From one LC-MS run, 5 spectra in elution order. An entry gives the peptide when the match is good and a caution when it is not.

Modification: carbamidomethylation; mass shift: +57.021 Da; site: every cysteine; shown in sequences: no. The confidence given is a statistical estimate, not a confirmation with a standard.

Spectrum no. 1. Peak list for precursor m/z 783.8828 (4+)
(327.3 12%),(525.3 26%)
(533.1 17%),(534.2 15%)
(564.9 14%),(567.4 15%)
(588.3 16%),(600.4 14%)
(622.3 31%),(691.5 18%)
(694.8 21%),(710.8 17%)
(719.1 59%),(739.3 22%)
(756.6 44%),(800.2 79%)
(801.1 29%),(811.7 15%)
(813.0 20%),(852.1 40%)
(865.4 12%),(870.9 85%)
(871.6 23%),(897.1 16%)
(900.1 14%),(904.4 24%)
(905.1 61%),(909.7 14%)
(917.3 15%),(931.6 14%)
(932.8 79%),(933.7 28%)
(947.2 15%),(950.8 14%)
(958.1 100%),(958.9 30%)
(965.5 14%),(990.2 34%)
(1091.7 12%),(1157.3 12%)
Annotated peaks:
800.2  y22+++
852.1  y24+++
871.6  b16++
905.1  y26+++
932.8  y17++
958.1  y27+++
Peptide: FLCTGGVSPYADPN(deam)TCRGDSGGPLIVHKR (0.30); or FLCTGGVSPYADPNTCRGDSGGPLIVHKR as its M+1 isotope (0.05)

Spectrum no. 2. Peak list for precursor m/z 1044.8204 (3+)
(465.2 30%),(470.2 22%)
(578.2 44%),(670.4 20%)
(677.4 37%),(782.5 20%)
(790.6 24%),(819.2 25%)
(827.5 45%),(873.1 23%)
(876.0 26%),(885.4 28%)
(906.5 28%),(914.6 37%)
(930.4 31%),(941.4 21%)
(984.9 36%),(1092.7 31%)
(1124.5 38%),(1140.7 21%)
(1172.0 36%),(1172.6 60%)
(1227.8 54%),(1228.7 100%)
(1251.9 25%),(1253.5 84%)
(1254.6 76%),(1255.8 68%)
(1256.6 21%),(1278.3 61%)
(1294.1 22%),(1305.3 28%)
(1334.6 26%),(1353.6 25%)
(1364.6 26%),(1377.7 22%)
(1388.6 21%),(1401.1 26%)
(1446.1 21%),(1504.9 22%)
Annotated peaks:
677.4  y19+++
873.1  b16++
930.4  y9
941.4  b17++
1388.6  y13
Peptide: RHQTTHGQTGDTTEHGHPSHGQTIQ(-nh3)TGSR (0.20); or RHQTTHGQTGDTTEHGHPSHGQ(-nh3)TIQTGSR (0.20)

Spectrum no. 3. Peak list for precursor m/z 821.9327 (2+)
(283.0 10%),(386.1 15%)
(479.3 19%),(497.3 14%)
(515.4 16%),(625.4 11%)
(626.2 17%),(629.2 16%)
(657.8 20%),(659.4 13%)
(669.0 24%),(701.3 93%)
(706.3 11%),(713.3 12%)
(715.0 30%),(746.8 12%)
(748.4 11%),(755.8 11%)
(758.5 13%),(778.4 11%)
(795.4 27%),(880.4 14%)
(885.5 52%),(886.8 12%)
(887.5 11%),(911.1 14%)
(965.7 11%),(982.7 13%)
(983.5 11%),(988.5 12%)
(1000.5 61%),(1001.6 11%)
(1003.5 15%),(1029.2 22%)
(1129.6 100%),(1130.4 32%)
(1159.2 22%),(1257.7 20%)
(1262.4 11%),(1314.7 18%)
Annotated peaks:
386.1  b4
497.3  b5-NH3
515.4  y4
625.4  b6-H2O
626.2  b6-NH3
657.8  y11++
701.3  y5
715.0  y12++
885.5  y7
1000.5  y8
1001.6  y8 13C
1129.6  y9
1257.7  y10
1314.7  y11
Peptide: (fo)-SVNGKEDAIWNLLR (0.80)

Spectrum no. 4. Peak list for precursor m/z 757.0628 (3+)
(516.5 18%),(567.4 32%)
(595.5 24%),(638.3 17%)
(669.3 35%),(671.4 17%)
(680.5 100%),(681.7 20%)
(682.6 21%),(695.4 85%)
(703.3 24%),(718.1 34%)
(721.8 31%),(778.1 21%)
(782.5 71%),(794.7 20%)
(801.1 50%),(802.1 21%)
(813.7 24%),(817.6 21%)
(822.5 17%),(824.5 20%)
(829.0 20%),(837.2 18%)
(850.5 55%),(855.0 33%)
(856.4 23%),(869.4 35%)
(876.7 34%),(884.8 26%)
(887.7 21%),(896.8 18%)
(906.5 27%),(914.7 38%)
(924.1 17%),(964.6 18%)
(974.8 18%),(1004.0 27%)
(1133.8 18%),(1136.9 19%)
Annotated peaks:
567.4  y9++
669.3  b6
680.5  y11++
695.4  y5
782.5  b7
801.1  y13++
850.5  y14++
869.4  b15++
914.7  y15++
1133.8  y9
Peptide: (fo)-NADLQVLKPEPELVYEDLR (0.75)

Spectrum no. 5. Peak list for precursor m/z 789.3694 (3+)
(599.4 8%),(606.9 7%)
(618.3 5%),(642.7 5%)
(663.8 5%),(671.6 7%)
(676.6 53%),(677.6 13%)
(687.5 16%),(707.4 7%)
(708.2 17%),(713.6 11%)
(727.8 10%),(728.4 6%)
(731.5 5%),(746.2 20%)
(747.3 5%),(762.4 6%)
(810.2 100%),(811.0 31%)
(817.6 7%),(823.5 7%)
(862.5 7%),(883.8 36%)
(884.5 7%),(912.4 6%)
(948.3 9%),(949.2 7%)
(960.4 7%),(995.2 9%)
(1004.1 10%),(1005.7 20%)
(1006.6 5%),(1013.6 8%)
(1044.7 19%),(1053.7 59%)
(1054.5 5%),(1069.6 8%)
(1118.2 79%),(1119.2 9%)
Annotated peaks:
606.9  b11++
671.6  b12++
676.6  b5
677.6  b5 13C
727.8  b13++
862.5  b7
912.4  y7
960.4  b16++
995.2  b17-H2O++
1004.1  b17++
1044.7  b18-H2O++
1053.7  b18++
1118.2  b19++
Peptide: RLDYQEGPPGVEISCW(diox)SVEL (0.35)

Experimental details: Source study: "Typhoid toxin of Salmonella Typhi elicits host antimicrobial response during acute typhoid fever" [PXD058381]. The origin of the sample is Homo sapiens. Sample conditions: material: blood plasma, immunodepleted of 14 abundant proteins. Digestion enzyme: trypsin. The spectra come from LTQ Orbitrap Elite, and fragmentation was by CID. Expect fragment mass errors of up to 0.5 m/z.